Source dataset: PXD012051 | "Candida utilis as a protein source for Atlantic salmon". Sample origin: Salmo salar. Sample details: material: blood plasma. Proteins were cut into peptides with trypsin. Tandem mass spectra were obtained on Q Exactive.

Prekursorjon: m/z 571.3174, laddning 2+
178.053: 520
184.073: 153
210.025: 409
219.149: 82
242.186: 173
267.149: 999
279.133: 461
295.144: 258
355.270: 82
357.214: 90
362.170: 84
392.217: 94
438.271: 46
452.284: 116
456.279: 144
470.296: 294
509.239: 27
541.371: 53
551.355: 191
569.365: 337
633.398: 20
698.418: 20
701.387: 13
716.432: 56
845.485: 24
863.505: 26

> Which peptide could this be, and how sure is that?
FFVDLKLPY
Confidence: 98%
Lower-ranked matches: none

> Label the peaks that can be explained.
| m/z | ion |
|---|---|
| 267.149 | a2+ |
| 279.133 | y2+ |
| 470.296 | int(DLKL) |
| 295.144 | b2+ |
| 456.279 | int(VDLK) |
| 392.217 | y3+ |
| 357.214 | int(DLK) |
| 362.170 | int(FVD) |
| 355.270 | int(LKL) |
| 509.239 | b4+ |
| 863.505 | b7+ |
| 845.485 | b7-H2O+ |
| 633.398 | y5+ |

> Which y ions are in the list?
y2, y3 and y5.

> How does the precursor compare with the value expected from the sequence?
The computed m/z is 571.3182; the error is therefore -1.5 ppm.

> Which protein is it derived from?
Venom factor isoform X1 (LOC106592053, A0ABM3DZ83), residues 933 to 941.

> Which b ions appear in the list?
b2, b4 and b7.